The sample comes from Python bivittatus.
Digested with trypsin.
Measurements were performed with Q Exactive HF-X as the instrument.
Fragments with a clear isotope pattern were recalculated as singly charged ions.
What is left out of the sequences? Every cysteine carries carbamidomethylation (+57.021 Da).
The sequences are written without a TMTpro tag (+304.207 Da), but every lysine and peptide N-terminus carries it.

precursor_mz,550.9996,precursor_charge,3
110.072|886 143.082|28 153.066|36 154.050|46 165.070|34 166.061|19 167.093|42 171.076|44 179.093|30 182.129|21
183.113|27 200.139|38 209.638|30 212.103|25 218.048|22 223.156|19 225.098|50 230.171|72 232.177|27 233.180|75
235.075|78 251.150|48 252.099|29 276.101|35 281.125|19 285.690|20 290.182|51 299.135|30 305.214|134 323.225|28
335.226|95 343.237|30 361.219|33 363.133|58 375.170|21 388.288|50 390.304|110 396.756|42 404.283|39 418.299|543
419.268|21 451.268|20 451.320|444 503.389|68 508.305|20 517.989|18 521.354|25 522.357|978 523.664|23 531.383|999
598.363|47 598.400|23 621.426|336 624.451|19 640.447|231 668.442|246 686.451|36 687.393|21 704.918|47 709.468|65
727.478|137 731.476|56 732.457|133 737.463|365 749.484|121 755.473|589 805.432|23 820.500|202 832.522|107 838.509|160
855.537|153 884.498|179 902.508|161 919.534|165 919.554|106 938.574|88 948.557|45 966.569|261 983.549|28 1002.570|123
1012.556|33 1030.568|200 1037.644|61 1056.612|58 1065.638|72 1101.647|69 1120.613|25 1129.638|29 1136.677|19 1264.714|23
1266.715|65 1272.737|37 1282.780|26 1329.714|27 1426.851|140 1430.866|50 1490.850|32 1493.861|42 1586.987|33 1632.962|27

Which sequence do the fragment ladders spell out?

The precursor at m/z 550.9996, charge 3+, has a neutral mass of 1649.977 Da.

y fragments, read from the C-terminus, starting with one water and one proton (19.018):
y1 451.320: +432.302 = K(+304.21)
y2 522.357: +71.037 = A
y3 621.426: +99.069 = V
y4 749.484: +128.058 = Q
y6 983.549: +234.065 = a gap that may be M(+15.99) + S (this step gives no order)
y7 1120.613: +137.064 = H
MH+ minus the last y ion: 530.37 = perhaps L/I + L/I, after taking off the terminal +304.21

Start at 1.007 (a proton) and follow the b series from the N-terminus:
b1 418.299: +417.292 = L/I with the terminal +304.21
b2 531.383: +113.084 = L/I
b3 668.442: +137.059 = H
b4 755.473: +87.031 = S
b5 902.508: +147.035 = M(+15.99)
b6 1030.568: +128.060 = Q
b7 1129.638: +99.070 = V
What remains between the final b ion and the whole peptide (MH+, less water)? 503.34 = a gap that may be A + K(+304.21) (this step gives no order)

matched_peptide = LLHSM[Oxidation]QVAK; calculated_mass = 1649.978 Da. The ladders do not distinguish L from I.

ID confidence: confident, 99%
Peak identities:
ion	m/z
H immonium	110.072
internal LH-CO	223.156
internal HS	225.098
internal SM[Oxidation]	235.075
internal LH	251.150
internal M[Oxidation]Q	276.101
cleaved tag	305.214
internal SM[Oxidation]Q	363.133
internal M[Oxidation]QV	375.170
a1	390.304
b1	418.299
y1	451.320
a2	503.389
y2	522.357
b2	531.383
y3	621.426
a3	640.447
b3	668.442
a4	727.478
y4-H2O	731.476
y4-NH3	732.457
b4-H2O	737.463
y4	749.484
b4	755.473
y5-CH4SO	832.522
b5-CH4SO	838.509
b5-H2O	884.498
b5	902.508
y6-CH4SO	919.554
b6-CH4SO	966.569
y6	983.549
a6	1002.570
b6-H2O	1012.556
b6	1030.568
y7-CH4SO	1056.612
b7-CH4SO	1065.638
a7	1101.647
y7	1120.613
b7	1129.638
b8-CH4SO	1136.677